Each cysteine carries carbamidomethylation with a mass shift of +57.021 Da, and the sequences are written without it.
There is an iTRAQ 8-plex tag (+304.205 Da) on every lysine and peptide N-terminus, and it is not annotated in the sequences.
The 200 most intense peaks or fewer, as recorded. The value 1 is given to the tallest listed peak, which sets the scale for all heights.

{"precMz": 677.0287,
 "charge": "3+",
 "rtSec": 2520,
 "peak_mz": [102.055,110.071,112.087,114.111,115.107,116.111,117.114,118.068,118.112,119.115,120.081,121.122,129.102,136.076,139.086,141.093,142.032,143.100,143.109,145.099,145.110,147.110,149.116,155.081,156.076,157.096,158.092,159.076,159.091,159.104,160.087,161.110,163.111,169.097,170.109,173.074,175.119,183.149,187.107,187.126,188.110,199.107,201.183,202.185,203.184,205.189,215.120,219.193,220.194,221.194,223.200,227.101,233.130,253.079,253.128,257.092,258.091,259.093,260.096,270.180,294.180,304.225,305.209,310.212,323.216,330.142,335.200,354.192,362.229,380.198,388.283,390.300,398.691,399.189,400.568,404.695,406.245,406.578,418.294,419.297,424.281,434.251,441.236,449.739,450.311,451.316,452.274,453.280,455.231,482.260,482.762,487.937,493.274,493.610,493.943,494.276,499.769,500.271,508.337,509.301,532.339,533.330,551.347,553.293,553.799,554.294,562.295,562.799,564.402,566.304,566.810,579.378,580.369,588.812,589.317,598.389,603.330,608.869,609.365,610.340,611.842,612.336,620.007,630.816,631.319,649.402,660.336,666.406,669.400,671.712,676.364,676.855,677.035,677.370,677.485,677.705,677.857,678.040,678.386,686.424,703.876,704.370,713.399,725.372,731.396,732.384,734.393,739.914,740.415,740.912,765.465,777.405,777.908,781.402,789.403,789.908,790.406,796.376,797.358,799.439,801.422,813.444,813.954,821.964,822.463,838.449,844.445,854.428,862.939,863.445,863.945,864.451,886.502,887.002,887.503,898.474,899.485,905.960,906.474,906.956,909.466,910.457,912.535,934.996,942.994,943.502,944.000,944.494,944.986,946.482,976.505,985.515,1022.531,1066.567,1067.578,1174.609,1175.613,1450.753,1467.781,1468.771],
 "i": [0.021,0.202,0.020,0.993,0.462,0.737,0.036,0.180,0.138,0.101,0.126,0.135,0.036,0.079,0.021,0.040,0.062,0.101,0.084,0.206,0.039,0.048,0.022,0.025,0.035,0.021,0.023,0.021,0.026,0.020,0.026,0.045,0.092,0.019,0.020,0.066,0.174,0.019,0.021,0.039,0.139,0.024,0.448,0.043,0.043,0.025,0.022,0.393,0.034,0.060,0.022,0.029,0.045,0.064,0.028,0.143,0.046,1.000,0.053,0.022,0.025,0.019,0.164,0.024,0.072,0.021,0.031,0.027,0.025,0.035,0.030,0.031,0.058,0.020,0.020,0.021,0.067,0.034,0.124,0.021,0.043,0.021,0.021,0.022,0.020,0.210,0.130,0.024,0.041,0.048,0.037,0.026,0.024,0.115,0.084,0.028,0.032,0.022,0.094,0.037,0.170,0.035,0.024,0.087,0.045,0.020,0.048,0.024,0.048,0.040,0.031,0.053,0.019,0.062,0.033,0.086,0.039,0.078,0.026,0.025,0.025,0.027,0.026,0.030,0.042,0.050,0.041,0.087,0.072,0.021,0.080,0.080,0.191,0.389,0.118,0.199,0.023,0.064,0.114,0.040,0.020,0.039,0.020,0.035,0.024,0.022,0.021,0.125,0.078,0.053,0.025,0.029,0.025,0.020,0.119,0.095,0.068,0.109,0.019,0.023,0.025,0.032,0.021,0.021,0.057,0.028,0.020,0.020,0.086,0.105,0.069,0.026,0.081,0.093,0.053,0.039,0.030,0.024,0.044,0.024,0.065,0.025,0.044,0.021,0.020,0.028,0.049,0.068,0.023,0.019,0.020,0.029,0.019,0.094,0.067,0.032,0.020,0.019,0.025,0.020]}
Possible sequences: {"FPEERPAPPPLFGDR": 0.90}
Modifications: only the fixed ones | Calculated monoisotopic mass: 2028.0736 Da | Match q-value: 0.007 | Protein match: mRNA cap guanine-N(7) methyltransferase (C7M84_010141, A0A423T4U3) | Protein positions: 222-236 | Species: Penaeus vannamei | Order taken from the database: P2-E4, P6-A7, P10-D14
Assignments: 114.11 = reporter, 116.11 = reporter, 115.11 = reporter, 175.12 = y1, 305.21 = whole tag, 118.11 = reporter, 121.12 = reporter, 452.27 = b1, 789.40 = y14^2+, 119.12 = reporter, 789.91 = y14^2+ iso1, 1066.57 = y10, 790.41 = y14^2+ iso2, 1067.58 = y10 iso1, 482.26 = b5^2+, 424.28 = a1, 566.30 = b7^2+, 704.37 = y6, 898.47 = y8, 603.33 = y11-17^2+, 482.76 = b5^2+ iso1, 117.11 = reporter, 566.81 = b7^2+ iso1, 899.49 = y8 iso1, 801.42 = y7, 611.84 = y11^2+, 453.28 = b1 iso1, 158.09 = y1-17, 449.74 = y8^2+, 441.24 = y8-17^2+, 102.06 = immonium E, 330.14 = y3-17, 112.09 = immonium R-17, 946.48 = b5-17

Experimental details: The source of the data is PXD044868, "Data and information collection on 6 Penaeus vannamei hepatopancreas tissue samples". Species sampled: Penaeus vannamei. Conditions of this sample: material: hepatopancreas; treatment: white spot syndrome virus infection; time: 12 h post infection. The enzyme used for digestion was trypsin. The experiment used Q Exactive HF as its mass spectrometer.